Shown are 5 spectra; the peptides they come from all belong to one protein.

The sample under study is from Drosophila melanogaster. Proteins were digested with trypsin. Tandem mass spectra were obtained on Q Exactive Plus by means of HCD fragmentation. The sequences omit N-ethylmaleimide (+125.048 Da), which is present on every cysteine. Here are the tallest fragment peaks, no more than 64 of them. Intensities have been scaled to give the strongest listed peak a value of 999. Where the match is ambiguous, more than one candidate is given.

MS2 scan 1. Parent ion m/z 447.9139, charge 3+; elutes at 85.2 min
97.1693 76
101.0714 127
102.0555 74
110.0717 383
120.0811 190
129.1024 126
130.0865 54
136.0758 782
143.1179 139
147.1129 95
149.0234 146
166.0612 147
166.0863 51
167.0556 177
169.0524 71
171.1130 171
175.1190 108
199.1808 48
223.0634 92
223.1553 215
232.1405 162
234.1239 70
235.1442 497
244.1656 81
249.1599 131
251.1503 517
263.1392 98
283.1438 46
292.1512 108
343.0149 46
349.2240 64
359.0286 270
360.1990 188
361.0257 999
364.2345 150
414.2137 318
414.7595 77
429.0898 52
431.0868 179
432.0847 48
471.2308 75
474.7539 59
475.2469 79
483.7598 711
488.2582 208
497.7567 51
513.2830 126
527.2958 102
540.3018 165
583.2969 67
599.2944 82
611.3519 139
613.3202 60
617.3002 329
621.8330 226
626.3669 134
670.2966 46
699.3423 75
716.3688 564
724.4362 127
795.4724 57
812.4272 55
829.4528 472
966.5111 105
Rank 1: VYIHIVEQQGR (confident, 99%)
Fragment ions:
101.0714 → Imm-Q
102.0555 → Imm-E
110.0717 → Imm-H
136.0758 → Imm-Y
175.1190 → y1
223.1553 → int. IH-CO
232.1405 → y2
235.1442 → a2
251.1503 → int. IH
263.1392 → b2
360.1990 → y3
364.2345 → int. IHI
414.2137 → int. YIH
471.2308 → y4-NH3
474.7539 → y8-H2O++
475.2469 → y8-NH3++
483.7598 → y8++
488.2582 → y4
513.2830 → b4
527.2958 → int. YIHI
540.3018 → y9++
599.2944 → y5-H2O
613.3202 → y10-NH3++
617.3002 → y5
621.8330 → y10++
626.3669 → b5
699.3423 → y6-NH3
716.3688 → y6
812.4272 → y7-NH3
829.4528 → y7
966.5111 → y8

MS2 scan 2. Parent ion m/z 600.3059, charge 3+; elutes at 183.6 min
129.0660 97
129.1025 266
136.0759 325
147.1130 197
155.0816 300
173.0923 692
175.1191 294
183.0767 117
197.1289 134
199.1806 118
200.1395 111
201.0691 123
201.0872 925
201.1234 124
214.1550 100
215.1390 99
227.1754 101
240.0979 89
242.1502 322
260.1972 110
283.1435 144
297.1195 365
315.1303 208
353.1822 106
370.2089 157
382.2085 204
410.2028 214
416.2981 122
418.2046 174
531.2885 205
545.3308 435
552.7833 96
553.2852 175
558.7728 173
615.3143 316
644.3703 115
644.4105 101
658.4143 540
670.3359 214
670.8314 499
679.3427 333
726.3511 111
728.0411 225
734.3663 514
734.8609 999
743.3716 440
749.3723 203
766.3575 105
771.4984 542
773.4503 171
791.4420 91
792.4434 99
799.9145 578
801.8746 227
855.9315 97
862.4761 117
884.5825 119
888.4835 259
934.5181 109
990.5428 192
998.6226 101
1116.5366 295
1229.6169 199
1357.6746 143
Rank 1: AEIQQLCDEVERLK (confident, 99%)
Fragment ions:
129.1025 → y1-H2O
147.1130 → y1
173.0923 → a2
183.0767 → b2-H2O
200.1395 → y3-NH3++
201.0872 → b2
214.1550 → int. IQ-CO
242.1502 → int. IQ
260.1972 → y2
370.2089 → int. IQQ
416.2981 → y3
558.7728 → y8++
615.3143 → y9++
644.4105 → y5
670.3359 → y10-H2O++
670.8314 → y10-NH3++
679.3427 → y10++
734.3663 → y11-H2O++
734.8609 → y11-NH3++
743.3716 → y11++
773.4503 → y6
799.9145 → y12++
888.4835 → y7
1116.5366 → y8
1229.6169 → y9
1357.6746 → y10

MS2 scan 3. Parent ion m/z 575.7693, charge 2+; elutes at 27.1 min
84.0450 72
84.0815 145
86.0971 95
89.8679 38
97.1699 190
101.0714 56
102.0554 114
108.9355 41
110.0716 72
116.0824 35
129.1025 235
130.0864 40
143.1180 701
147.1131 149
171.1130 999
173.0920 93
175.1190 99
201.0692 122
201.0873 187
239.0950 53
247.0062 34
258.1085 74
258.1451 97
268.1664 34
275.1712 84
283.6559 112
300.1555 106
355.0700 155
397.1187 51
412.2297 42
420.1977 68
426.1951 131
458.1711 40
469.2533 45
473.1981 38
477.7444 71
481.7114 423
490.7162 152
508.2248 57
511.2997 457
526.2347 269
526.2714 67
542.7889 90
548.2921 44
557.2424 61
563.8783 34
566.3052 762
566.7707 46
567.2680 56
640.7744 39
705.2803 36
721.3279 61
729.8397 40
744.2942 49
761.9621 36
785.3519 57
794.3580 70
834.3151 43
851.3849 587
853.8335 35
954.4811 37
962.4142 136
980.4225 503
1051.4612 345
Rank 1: VAEGCPGHQK (confident, 99%)
Fragment ions:
84.0450 → Imm-E-H2O
84.0815 → Imm-K-NH3
101.0714 → Imm-Q
102.0554 → Imm-E
110.0716 → Imm-H
129.1025 → y1-H2O
130.0864 → y1-NH3
143.1180 → a2
147.1131 → y1
171.1130 → b2
173.0920 → int. AE-CO
201.0873 → int. AE
258.1085 → int. AEG
258.1451 → y2-NH3
275.1712 → y2
283.6559 → y5++
300.1555 → b3
412.2297 → y3
420.1977 → int. PGHQ
426.1951 → y7++
469.2533 → y4
481.7114 → y8-H2O++
490.7162 → y8++
526.2347 → y9++
566.3052 → y5
794.3580 → y6
851.3849 → y7
962.4142 → y8-H2O
980.4225 → y8
1051.4612 → y9

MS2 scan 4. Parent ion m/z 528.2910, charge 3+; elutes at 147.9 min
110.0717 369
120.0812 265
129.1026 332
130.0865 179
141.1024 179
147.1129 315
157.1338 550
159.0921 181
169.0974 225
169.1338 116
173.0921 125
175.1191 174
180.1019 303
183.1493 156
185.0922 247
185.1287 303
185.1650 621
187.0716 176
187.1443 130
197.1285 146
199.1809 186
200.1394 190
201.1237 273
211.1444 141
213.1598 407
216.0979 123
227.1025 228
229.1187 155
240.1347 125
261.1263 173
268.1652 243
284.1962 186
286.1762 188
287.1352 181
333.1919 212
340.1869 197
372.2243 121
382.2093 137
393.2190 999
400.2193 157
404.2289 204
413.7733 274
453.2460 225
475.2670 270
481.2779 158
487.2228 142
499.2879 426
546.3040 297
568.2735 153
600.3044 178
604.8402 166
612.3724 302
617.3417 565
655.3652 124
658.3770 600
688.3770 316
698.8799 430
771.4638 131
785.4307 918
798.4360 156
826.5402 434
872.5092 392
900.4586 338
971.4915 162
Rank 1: LVATNIADPAAAAAWK (confident, 99%)
Fragment ions:
129.1026 → y1-H2O
130.0865 → y1-NH3
141.1024 → int. PA-CO
147.1129 → y1
157.1338 → int. IA-CO
159.0921 → Imm-W
169.0974 → int. PA
173.0921 → int. AT
185.1287 → int. IA
185.1650 → a2
187.0716 → int. AD
213.1598 → b2
216.0979 → int. TN
240.1347 → int. PAA
284.1962 → b3
287.1352 → int. ATN
333.1919 → y2
382.2093 → int. PAAAA
393.2190 → y8++
400.2193 → int. ATNI
404.2289 → y3
453.2460 → int. PAAAAA
475.2670 → y4
481.2779 → b5-H2O
499.2879 → b5
546.3040 → y5
612.3724 → b6
617.3417 → y6
688.3770 → y7
785.4307 → y8
798.4360 → b8
900.4586 → y9
971.4915 → y10

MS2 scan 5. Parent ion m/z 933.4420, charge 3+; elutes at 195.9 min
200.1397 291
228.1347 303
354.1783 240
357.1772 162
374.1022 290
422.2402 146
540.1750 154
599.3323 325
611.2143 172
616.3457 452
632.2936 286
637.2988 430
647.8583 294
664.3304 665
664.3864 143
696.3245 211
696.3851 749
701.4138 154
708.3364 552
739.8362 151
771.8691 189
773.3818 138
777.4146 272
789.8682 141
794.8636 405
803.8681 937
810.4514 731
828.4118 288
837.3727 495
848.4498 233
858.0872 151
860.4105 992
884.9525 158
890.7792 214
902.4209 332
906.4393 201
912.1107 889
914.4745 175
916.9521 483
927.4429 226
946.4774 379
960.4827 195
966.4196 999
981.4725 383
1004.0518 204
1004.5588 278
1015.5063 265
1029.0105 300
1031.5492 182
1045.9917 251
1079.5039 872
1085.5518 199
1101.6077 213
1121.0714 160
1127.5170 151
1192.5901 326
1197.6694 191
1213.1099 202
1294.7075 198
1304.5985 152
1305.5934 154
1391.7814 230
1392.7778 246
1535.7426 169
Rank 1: [-17.0265]-QDM[+15.9949]PSALHRVEGASQLLEEASDM[+15.9949]LR (confident, 99%)
Fragment ions:
357.1772 → int. VEGA
374.1022 → b3
540.1750 → b5-H2O
611.2143 → b6-H2O
632.2936 → b11++
637.2988 → y5
696.3245 → b13++
708.3364 → y6
739.8362 → b14++
773.3818 → y7-CH4SO
794.8636 → b15-H2O++
803.8681 → b15++
837.3727 → y7
858.0872 → y23+++
860.4105 → b16++
902.4209 → y8-CH4SO
912.1107 → prec-CH4SO+++
916.9521 → b17++
927.4429 → prec-H2O+++
960.4827 → y17++
966.4196 → y8
981.4725 → b18++
1015.5063 → y9-CH4SO
1029.0105 → y18++
1045.9917 → b19++
1079.5039 → y9
1085.5518 → y19++
1121.0714 → y20++
1192.5901 → y10
1213.1099 → y22++
1535.7426 → y14

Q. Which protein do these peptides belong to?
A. Vinculin (Vinc, O46037).

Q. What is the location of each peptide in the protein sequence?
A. QDMPSALHRVEGASQLLEEASDMLR (71-95), VYIHIVEQQGR (210-220), VAEGCPGHQK (421-430), AEIQQLCDEVERLK (431-444), LVATNIADPAAAAAWK (689-704).

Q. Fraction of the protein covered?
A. 76/961 residues (8%).